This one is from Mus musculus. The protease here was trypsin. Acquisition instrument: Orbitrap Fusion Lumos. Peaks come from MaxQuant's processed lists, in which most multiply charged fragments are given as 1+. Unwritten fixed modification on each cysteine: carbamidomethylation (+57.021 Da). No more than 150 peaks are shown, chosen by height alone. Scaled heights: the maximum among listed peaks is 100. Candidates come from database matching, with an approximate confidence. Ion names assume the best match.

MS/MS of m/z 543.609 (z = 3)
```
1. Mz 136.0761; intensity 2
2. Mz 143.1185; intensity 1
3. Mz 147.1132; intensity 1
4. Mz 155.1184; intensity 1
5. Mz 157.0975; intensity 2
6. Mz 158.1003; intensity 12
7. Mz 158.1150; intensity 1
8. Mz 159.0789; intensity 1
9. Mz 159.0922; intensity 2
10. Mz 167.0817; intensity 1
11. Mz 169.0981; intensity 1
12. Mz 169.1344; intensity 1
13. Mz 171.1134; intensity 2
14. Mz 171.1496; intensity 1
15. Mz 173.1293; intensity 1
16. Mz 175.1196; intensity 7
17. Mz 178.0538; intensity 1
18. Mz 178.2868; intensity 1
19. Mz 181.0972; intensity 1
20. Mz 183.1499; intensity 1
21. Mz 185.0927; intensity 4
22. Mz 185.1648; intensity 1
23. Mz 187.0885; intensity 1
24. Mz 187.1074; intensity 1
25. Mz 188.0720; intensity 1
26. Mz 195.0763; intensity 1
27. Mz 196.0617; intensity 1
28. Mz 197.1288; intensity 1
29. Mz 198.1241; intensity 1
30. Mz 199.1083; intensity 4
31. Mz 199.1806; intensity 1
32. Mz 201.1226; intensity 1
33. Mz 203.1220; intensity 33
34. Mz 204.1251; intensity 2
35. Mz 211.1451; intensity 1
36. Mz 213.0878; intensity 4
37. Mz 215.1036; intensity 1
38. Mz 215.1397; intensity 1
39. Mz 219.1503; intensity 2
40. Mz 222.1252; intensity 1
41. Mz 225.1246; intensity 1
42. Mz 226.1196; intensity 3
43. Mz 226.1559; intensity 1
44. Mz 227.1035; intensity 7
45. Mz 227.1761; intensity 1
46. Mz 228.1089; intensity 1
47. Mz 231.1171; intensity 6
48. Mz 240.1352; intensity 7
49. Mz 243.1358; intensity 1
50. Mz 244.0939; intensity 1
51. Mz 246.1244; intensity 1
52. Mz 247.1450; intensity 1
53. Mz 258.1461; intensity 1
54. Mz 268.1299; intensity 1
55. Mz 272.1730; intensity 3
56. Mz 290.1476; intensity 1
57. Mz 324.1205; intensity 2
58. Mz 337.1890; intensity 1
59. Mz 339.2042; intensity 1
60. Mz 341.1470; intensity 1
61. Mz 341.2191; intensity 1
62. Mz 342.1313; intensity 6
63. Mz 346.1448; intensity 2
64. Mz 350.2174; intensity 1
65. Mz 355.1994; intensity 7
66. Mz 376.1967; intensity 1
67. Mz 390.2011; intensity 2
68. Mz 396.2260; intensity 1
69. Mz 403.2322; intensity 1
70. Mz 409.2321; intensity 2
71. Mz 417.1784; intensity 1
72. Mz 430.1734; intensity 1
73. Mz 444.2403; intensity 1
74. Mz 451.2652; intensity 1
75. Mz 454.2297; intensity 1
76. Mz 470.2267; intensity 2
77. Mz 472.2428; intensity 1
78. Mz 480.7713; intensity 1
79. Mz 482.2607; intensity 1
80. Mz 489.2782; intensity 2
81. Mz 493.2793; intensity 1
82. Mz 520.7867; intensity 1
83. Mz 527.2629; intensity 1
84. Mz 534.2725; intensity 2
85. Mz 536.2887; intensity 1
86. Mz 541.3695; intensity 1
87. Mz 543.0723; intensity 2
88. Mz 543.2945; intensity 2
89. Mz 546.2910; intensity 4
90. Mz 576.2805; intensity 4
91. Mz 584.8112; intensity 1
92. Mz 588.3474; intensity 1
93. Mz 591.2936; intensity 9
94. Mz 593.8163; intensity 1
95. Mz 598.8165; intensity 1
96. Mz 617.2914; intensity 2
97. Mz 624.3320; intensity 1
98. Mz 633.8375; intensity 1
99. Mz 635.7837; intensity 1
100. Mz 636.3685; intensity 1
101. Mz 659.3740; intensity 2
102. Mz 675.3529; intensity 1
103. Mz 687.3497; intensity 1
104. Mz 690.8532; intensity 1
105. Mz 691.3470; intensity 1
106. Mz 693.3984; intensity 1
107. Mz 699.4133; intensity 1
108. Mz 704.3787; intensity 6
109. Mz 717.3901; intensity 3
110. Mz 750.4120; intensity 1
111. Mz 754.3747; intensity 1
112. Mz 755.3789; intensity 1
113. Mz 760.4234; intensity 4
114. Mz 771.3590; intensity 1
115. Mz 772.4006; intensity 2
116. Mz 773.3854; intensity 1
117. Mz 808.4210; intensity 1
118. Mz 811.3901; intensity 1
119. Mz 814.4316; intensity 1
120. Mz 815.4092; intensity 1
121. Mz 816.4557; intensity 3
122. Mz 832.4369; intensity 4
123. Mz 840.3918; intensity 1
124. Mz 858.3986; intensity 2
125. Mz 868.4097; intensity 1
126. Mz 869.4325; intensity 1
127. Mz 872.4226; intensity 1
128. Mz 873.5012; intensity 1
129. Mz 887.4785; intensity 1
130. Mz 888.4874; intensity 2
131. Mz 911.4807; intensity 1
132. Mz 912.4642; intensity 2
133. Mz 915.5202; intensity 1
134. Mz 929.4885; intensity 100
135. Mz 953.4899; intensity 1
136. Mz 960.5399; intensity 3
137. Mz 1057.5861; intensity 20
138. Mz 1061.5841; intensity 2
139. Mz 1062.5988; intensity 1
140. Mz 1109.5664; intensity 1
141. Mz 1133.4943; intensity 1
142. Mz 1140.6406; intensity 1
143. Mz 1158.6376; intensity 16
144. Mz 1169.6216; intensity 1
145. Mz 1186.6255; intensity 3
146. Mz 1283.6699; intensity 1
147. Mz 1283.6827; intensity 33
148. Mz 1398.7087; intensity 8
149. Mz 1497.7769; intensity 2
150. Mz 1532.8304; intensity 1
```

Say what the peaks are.
y8 929.4885; a2 203.1220; y11 1283.6827; y9 1057.5861; y5 591.2936; y12 1398.7087; y1 175.1196; internal PE 227.1035; internal EK-H2O 240.1352; internal PEK 355.1994; y6 704.3787; internal DPE 342.1313; b2 231.1171; internal DP-CO 185.0927; internal PE-CO 199.1083; y7 832.4369; internal DP 213.0878; y10 1186.6255; internal PQ 226.1196; b3 346.1448; y13 1497.7769; a2 isotope 204.1251; internal DPEK 470.2267; y4 534.2725; internal DPE-H2O 324.1205; internal LG 171.1134; y8-NH3 912.4642; y7-NH3 815.4092; y10 2+ 593.8163; y3 403.2322; internal EK 258.1461; y2 290.1476; internal PQL 339.2042; y12-NH3 2+ 691.3470; internal LG-CO 143.1185; y12-H2O 2+ 690.8532; internal VD 215.1036; y10-H2O 2+ 584.8112; y9-NH3 2+ 520.7867; internal PEK-H2O 337.1890; y11-NH3 2+ 633.8375; internal PEKPQL 693.3984; internal KP 226.1559; internal PQLGM 527.2629; y8-H2O 911.4807; internal PQLG 396.2260; internal VD-CO 187.1074; y6-NH3 687.3497; internal PE isotope 228.1089; internal GMID 417.1784; y7-H2O 814.4316; internal PQ-CO 198.1241

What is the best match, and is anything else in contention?
MVDPEKPQLGMIDR, probability 0.99

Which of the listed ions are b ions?
b2 and b3.